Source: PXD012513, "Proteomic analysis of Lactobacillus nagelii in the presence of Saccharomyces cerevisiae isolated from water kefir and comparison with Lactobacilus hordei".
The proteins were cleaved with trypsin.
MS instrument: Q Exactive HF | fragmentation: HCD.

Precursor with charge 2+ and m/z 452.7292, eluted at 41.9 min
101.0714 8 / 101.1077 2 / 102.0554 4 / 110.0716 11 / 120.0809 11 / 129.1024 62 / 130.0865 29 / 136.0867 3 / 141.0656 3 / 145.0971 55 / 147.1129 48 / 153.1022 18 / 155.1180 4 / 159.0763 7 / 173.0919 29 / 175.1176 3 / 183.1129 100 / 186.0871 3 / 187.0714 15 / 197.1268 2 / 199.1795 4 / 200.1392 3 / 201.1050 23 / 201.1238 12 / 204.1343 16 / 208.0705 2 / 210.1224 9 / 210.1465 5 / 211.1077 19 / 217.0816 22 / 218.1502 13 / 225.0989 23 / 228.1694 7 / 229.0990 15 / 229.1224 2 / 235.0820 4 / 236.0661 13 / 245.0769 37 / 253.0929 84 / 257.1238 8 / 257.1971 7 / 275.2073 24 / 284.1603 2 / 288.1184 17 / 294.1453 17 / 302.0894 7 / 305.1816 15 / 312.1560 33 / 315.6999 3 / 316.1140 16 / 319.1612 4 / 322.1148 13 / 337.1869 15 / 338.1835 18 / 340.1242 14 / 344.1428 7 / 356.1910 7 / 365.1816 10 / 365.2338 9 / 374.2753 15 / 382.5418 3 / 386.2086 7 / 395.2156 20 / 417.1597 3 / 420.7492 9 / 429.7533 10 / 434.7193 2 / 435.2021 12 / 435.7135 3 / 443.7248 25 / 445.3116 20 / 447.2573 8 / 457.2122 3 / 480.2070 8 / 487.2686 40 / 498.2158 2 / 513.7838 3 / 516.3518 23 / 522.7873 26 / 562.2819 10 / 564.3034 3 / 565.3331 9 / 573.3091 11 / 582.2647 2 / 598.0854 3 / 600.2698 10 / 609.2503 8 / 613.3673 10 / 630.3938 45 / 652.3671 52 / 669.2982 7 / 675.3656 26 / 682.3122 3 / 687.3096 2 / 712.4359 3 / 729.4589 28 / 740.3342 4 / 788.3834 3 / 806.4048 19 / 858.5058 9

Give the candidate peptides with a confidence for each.
DHSLFSAK, 0.99

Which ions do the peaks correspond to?
* 253.09 = b2
* 129.10 = y1-H2O
* 652.37 = y6
* 147.11 = y1
* 130.09 = y1-NH3
* 443.72 = precursor-H2O^2+
* 225.10 = a2
* 395.22 = y7^2+
* 338.18 = int HSL
* 305.18 = y3
* 340.12 = b3
* 218.15 = y2
* 322.11 = b3-H2O
* 435.20 = b4-H2O
* 201.12 = y2-NH3
* 110.07 = H immonium
* 120.08 = F immonium
* 565.33 = y5
* 669.30 = b6-H2O
* 386.21 = y7-H2O^2+
* 235.08 = b2-H2O
* 740.33 = b7-H2O
* 200.14 = y2-H2O
* 687.31 = b6
* 101.11 = K immonium
* 582.26 = b5-H2O

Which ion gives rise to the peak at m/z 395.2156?
The peak at m/z 395.2156 is assigned to y7^2+, which represents the last 7 residues (HSLFSAK), charge 2+.

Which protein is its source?
S-ribosylhomocysteine lyase (luxS, A0A3Q8CLM1, Liquorilactobacillus nagelii), residues 128 to 135 (other genes whose proteins hold it: 1).

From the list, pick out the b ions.
b2, b3 and b6.